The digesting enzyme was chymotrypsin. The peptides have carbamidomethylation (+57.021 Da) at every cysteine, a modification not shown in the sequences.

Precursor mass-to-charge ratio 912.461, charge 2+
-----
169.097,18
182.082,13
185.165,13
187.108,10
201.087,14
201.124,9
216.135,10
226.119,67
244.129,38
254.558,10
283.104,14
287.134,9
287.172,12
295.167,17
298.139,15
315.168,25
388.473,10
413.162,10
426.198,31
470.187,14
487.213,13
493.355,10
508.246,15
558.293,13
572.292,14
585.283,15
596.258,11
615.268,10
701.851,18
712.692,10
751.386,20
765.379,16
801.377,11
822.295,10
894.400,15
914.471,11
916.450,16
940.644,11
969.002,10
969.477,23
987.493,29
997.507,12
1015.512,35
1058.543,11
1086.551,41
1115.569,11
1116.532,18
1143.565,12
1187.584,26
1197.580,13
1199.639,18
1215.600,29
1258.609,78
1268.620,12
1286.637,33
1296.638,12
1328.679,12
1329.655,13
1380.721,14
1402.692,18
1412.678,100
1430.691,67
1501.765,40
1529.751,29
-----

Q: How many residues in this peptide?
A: Residue count: 18.

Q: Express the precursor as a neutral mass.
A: 1822.907 Da, calculated as (m/z − 1.00728) × 2.

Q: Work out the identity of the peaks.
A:
182.08,y1
295.17,y2
1380.72,y13
244.13,b3
315.17,b4
914.47,b9
1015.51,b10
1143.57,b12
572.29,b12++
1258.61,b13
1329.66,b14
1430.69,b15
1529.75,b16
765.38,b16++
226.12,b3-H2O
426.20,b5-H2O
997.51,b10-H2O
1412.68,b15-H2O
216.14,a3
287.17,a4
1402.69,a15
1501.77,a16
169.10,internal-SV-H2O
187.11,internal-SV
201.09,internal-AE
201.12,internal-TV

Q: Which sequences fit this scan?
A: GSVAEAKDRTGADATVIY (0.98)

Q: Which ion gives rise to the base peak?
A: At m/z 1412.678: b15-H2O, corresponding to the first 15 residues (GSVAEAKDRTGADAT), charge 1+ after loss of water.